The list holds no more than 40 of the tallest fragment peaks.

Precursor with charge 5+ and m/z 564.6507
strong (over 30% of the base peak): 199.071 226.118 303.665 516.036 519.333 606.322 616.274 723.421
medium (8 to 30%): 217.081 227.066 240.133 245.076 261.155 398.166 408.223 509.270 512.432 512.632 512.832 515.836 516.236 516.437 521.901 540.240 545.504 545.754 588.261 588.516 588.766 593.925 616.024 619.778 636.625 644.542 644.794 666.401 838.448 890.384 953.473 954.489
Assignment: EDPQGDAAQKTDTSHHDQDHPTFNK
Confidence in the match: 90%
Runners-up: none found
Modified residues: none
Molecular formula: C116H171N37O46
Explained intensity: 46%
Bond coverage: 9 of 24
Residues the ladder does not order: E1-D2, P3-Q9, T11-D12, T13-H15, H16-H20, N24-K25
Matched peaks:
261.155	y2
408.223	y3
509.270	y4
606.322	y5
303.665	y5++
619.778	y10++
521.901	y13+++
890.384	y15++
593.925	y15+++
636.625	y16+++
515.836	y23^5
245.076	b2
227.066	b2-H2O
217.081	a2
398.166	DPQG internal
540.240	PQGDAA internal
516.036	y23^5 13C
516.236	y23^5 13C2
516.437	y23^5 13C3

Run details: Sampled organism(s): Homo sapiens. Conditions of this sample: strain: MDA-MB-231; material: conditioned medium (secretome); method: SILAC, Q Exactive. Fragmentation technique: HCD.